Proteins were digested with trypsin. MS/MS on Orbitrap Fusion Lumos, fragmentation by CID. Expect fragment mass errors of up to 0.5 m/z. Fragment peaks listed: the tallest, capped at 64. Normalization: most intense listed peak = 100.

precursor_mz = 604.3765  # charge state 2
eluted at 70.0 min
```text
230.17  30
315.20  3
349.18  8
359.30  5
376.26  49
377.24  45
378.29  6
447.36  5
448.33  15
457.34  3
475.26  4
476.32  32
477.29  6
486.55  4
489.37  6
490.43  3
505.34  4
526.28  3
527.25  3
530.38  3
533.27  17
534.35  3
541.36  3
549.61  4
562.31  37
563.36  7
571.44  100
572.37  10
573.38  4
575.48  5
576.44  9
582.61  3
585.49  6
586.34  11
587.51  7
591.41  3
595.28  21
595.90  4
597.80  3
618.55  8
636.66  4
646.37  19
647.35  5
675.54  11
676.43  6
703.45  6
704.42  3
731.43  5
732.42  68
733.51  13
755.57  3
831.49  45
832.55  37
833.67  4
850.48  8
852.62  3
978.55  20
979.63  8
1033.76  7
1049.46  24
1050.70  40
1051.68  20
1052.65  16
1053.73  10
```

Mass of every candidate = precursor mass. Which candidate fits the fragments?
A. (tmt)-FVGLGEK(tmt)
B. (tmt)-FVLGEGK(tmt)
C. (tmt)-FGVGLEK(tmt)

Answer: A
Count the b and y ions that match: 12 for A, 8 for B and 9 for C.

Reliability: almost certain
Matched peaks:
| m/z | ion |
|---|---|
| 376.26 | y1 |
| 562.31 | y3 |
| 675.54 | y4 |
| 732.42 | y5 |
| 831.49 | y6 |
| 476.32 | b2 |
| 533.27 | b3 |
| 646.37 | b4 |
| 703.45 | b5 |
| 359.30 | y1-NH3 |
| 349.18 | a1 |
| 448.33 | a2 |
| 595.28 | precursor-H2O²⁺ |
| 477.29 | b2 iso1 |
| 534.35 | b3 iso1 |
| 563.36 | y3 iso1 |
| 647.35 | b4 iso1 |
| 676.43 | y4 iso1 |
| 704.42 | b5 iso1 |
| 733.51 | y5 iso1 |